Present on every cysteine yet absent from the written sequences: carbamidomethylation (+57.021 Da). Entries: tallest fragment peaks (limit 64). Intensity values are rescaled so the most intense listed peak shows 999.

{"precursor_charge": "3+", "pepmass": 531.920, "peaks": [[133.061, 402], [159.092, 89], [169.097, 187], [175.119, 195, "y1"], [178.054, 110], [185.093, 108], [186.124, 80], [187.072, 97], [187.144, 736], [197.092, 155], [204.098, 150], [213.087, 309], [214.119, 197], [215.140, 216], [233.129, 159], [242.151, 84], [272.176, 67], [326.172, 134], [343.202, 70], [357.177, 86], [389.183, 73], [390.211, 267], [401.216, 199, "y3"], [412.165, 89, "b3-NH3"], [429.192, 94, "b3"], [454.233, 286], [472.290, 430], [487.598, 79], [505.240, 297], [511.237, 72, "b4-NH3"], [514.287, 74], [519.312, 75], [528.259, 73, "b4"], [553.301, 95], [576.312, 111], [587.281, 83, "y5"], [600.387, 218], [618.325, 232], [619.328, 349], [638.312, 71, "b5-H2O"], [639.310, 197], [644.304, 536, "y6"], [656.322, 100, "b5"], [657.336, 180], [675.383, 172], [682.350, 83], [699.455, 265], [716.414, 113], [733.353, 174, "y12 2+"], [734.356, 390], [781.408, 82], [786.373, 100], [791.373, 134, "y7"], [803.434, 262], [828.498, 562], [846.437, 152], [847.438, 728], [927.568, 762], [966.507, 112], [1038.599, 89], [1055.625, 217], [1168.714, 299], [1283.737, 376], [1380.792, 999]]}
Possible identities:
1) QYHVQFFGDAPER: high, 99%
Modified residues: none; Molecular formula: C73H100N20O21; Monoisotopic mass: 1592.7372 Da; Matched intensity: 13%; Source protein: Histone-lysine N-methyltransferase NSD2 (Nsd2, Q8BVE8); Neutral mass: 1592.738 Da

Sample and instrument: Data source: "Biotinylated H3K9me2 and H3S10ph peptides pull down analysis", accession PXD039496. Source organism: Mus musculus. Experimental condition: strain: EGFP-SSC cell line; material: spermatogonial stem cell lysate; treatment: H3K9me2 peptide bait; time: 48 h differentiation co-culture; extract: biotin-streptavidin peptide pull-down, on-bead digest. Digestion was done with trypsin. What were the spectra measured on? Orbitrap Fusion Lumos. Note that fragments of known charge are reported as if singly charged.